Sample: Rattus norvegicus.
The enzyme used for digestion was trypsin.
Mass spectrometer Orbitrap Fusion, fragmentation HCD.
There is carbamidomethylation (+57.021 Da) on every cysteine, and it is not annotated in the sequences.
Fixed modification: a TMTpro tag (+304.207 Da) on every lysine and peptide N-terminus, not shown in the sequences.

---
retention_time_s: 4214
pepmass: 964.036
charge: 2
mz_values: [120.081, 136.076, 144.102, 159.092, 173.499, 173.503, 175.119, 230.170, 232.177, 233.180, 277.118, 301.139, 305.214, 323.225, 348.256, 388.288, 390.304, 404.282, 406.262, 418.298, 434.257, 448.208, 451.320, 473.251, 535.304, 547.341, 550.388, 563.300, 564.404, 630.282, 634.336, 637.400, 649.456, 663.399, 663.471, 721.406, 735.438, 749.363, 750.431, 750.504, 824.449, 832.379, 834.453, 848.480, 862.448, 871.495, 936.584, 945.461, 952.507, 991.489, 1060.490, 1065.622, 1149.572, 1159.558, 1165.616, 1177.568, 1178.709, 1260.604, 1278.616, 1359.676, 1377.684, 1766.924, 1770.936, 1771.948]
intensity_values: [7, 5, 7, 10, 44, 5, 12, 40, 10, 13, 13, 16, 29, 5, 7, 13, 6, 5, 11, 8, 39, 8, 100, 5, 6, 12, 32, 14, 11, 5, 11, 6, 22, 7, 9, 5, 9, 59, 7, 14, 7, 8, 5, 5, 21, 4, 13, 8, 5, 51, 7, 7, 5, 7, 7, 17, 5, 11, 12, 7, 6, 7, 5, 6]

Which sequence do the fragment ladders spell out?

From precursor m/z 964.036 and charge 2+, the neutral mass comes to 1926.057 Da.

The y series goes from the C-terminus, and its starting value is water plus a proton (19.018):
y1 451.320: +432.302 = K(+304.21)
y2 550.388: +99.068 = V
y3 649.456: +99.068 = V
y4 750.504: +101.048 = T
y5 936.584: +186.080 = W
y6 1065.622: +129.038 = E
y7 1178.709: +113.087 = L/I
What remains between the final y ion and the whole peptide (MH+)? 748.36 = a stretch that the mass alone does not identify

b series | from N-terminus | start H+ (1.007):
b1 434.257: +433.250 = E with the terminal +304.21
b2 563.300: +129.043 = E
b3 634.336: +71.036 = A
b4 749.363: +115.027 = D
b5 862.448: +113.085 = L/I
b6 991.489: +129.041 = E
b7 1177.568: +186.079 = W
b8 1278.616: +101.048 = T
b9 1377.684: +99.068 = V
From: last b ion; to: whole peptide (MH+ - H2O); difference: 531.37 = a gap that could be K(+304.21) + V

Assigned peptide EEADLEWTVVK, theoretical mass 1926.060 Da. Caveat: nothing in these steps tells L from I.

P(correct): 99%
Fragment annotation: 451.320: y1; 550.388: y2; 649.456: y3; 750.504: y4; 936.584: y5; 1065.622: y6; 1178.709: y7; 434.257: b1; 563.300: b2; 634.336: b3; 749.363: b4; 862.448: b5; 991.489: b6; 1177.568: b7; 1278.616: b8; 1377.684: b9; 1159.558: b7-18; 1260.604: b8-18; 1359.676: b9-18; 406.262: a1; 535.304: a2; 834.453: a5; 1149.572: a7; 159.092: immonium W; 305.214: cleaved tag